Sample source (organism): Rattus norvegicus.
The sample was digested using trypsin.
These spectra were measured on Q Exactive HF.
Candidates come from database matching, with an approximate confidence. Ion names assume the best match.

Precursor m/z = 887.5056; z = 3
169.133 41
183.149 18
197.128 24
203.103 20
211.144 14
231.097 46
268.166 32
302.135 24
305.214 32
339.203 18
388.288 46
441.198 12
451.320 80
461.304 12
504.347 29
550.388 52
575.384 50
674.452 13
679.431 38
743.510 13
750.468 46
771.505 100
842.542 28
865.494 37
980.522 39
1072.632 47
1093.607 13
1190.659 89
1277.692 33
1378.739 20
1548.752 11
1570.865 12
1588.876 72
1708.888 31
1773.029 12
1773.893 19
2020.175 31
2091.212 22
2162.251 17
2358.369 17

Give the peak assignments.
{"PV-CO internal": 169.133, "PL-CO internal": 183.149, "PV internal": 197.128, "a2": 203.103, "PL internal": 211.144, "b2": 231.097, "APV internal": 268.166, "b3": 302.135, "tag ion": 305.214, "APVA internal": 339.203, "PLDD internal": 441.198, "y1": 451.320, "AK[+304.2071] internal": 504.347, "y2": 550.388, "AAK[+304.2071] internal": 575.384, "VAAK[+304.2071] internal": 674.452, "y3": 679.431, "y4": 750.468, "PVAAK[+304.2071] internal": 771.505, "y5": 865.494, "y6": 980.522, "b8": 1072.632, "y7": 1093.607, "y8": 1190.659, "y9": 1277.692, "y10": 1378.739, "y12-H2O": 1570.865, "y12": 1588.876}

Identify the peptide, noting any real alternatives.
TEAPVAAK[+304.2071]PLTSPLDDAEVK[+304.2071]
Assignment confidence: 99%
Also possible: -

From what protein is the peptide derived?
Vesicle-associated membrane protein-associated protein B (Vapb, Q9Z269), residues 148 to 167.

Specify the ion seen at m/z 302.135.
What appears at m/z 302.135 is b3, namely the first 3 residues (TEA), charge 1+.